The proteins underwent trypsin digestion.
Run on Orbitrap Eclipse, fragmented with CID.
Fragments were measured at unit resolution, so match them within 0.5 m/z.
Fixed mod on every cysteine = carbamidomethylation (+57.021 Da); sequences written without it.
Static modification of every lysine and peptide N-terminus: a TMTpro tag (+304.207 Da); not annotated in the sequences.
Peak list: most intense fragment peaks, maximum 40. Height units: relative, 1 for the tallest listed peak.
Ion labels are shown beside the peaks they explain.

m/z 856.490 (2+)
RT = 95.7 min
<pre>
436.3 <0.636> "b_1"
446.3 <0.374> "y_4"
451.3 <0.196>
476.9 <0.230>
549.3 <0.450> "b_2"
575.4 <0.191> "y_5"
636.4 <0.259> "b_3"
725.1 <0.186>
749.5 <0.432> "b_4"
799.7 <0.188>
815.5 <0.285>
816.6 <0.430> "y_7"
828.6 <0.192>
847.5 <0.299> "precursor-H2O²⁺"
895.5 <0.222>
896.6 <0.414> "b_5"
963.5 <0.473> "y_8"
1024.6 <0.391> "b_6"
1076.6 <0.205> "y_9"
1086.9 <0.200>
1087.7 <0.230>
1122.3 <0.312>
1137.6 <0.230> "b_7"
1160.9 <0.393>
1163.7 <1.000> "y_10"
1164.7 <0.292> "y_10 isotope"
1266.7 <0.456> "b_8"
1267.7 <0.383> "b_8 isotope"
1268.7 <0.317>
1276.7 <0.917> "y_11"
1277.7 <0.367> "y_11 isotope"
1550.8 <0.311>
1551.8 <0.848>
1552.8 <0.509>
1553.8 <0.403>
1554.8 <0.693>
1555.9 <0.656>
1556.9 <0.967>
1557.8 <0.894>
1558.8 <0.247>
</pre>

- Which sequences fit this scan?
  MISLFQIESLAR - very high, 99%

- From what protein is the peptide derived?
  Cytoskeleton-associated protein 5 (CKAP5, Q14008), residues 1621 to 1632.

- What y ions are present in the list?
  y4, y5, y7, y8, y9, y10 and y11.